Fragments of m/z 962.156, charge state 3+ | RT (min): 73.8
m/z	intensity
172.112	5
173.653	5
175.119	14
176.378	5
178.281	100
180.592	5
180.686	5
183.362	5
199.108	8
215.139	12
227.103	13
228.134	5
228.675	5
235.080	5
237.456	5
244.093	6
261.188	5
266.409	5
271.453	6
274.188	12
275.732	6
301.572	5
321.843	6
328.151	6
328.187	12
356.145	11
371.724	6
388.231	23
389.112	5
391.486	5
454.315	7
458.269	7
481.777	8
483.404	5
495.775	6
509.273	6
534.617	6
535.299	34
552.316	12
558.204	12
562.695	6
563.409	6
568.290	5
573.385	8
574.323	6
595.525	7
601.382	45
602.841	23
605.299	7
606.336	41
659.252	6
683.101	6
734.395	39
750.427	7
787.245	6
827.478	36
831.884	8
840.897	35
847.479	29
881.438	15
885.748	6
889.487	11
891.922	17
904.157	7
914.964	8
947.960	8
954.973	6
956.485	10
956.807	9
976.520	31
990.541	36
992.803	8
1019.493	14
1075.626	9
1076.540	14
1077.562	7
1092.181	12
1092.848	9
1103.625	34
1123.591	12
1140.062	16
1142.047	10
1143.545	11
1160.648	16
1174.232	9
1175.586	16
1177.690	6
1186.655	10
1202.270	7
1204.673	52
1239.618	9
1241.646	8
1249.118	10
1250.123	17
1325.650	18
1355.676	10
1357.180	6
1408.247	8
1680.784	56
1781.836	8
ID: RAILFPEYITPEESDFELQAFNVR
Estimated probability: 99%
Modifications: none | Molecular formula: C133H198N32O40 | Calculated monoisotopic mass: 2883.4443 Da | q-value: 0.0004 | Source protein: Ribosome-associated protein quality control protein P2 (rqcP2, P71020) | Protein positions: 70-93 | Protein's organism: Bacillus subtilis | Observed mass: 2883.446 Da | Stretches of unproven order: R1-L4, P6-E7, P11-E13, S14-D15
Assignments: 175.119 [y1]; 199.108 [internal TP]; 215.139 [internal IT]; 227.103 [internal PE]; 274.188 [y2]; 328.151 [internal TPE]; 356.145 [internal PEE]; 388.231 [y3]; 454.315 [b4]; 495.775 [b8 2+]; 535.299 [y4]; 552.316 [b9 2+]; 558.204 [internal PEESD]; 573.385 [a5]; 601.382 [b5]; 602.841 [b10 2+]; 606.336 [y5]; 734.395 [y6]; 827.478 [b7]; 831.884 [y14-H2O 2+]; 840.897 [y14 2+]; 847.479 [y7]; 881.438 [b15 2+]; 947.960 [y16 2+]; 954.973 [b16 2+]; 956.485 [precursor-NH3 3+]; 976.520 [y8]; 990.541 [b8]; 1019.493 [b17 2+]; 1075.626 [a9]; 1103.625 [b9]; 1123.591 [y9]; 1140.062 [b19 2+]; 1175.586 [b20 2+]; 1186.655 [b10-H2O]; 1204.673 [b10]; 1249.118 [b21 2+]; 1325.650 [y11]; 1355.676 [b23 2+]; 1680.784 [y14]; 1781.836 [y15]

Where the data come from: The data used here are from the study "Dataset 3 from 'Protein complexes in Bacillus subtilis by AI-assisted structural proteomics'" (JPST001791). Sample source (organism): Bacillus subtilis subsp. subtilis str. 168. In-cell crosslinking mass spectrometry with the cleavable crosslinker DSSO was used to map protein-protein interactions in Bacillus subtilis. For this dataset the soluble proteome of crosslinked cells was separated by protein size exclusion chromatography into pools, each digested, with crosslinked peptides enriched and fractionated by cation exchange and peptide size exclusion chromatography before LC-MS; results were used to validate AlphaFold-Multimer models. Recorded for this sample: strain: 168; material: cells, soluble proteome; treatment: in-cell crosslinking with DSSO; extract: crosslinked peptides enriched by cation exchange and size exclusion chromatography. Digestion: trypsin. Run on Orbitrap Fusion Lumos.